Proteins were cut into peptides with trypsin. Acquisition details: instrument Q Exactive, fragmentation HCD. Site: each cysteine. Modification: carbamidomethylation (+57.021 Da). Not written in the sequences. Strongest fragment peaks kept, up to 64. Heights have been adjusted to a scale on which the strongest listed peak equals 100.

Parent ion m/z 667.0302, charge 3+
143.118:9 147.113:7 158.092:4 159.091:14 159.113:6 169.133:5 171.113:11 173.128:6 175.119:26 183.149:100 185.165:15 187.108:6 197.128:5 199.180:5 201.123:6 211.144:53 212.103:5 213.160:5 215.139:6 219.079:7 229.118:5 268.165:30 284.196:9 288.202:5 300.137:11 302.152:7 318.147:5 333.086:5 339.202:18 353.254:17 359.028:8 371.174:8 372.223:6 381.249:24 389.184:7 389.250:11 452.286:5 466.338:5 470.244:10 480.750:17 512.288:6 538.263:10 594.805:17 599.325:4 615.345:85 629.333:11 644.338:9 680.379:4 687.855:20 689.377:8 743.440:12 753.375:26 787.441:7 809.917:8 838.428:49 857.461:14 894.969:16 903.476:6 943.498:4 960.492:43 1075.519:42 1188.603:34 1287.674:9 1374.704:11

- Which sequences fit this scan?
  LPIGLMSVIDGCKPETLR [secure]

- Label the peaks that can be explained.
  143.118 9 int(IG-CO)
147.113 7 unknown
158.092 4 y1-NH3+
159.091 14 unknown
159.113 6 int(SV-CO)
169.133 5 unknown
171.113 11 int(IG)
173.128 6 unknown
175.119 26 y1+
183.149 100 a2+
185.165 15 int(VI-CO)
187.108 6 int(SV)
197.128 5 int(TL-H2O)
199.180 5 unknown
201.123 6 int(ID-CO)
211.144 53 b2+
212.103 5 unknown
213.160 5 int(VI)
215.139 6 int(TL)
219.079 7 int(MS)
229.118 5 int(ID)
268.165 30 int(PIG)
284.196 9 int(IGL)
288.202 5 y2+
300.137 11 int(MSV-H2O)
302.152 7 int(GLM)
318.147 5 int(MSV)
333.086 5 int(DGC)
339.202 18 unknown
353.254 17 a4+
359.028 8 unknown
371.174 8 unknown
372.223 6 y6++
381.249 24 b4+
389.184 7 int(GLMS)
389.250 11 y3+
452.286 5 unknown
466.338 5 unknown
470.244 10 unknown
480.750 17 y8++
512.288 6 int(PIGLM)
538.263 10 y9++
594.805 17 y10++
599.325 4 int(PIGLMS)
615.345 85 y5+
629.333 11 y17+++
644.338 9 y11++
680.379 4 unknown
687.855 20 y12++
689.377 8 unknown
743.440 12 y6+
753.375 26 y13++
787.441 7 unknown
809.917 8 y14++
838.428 49 y15++
857.461 14 unknown
894.969 16 y16++
903.476 6 y7+
943.498 4 y17++
960.492 43 y8+
1075.519 42 y9+
1188.603 34 y10+
1287.674 9 y11+
1374.704 11 y12+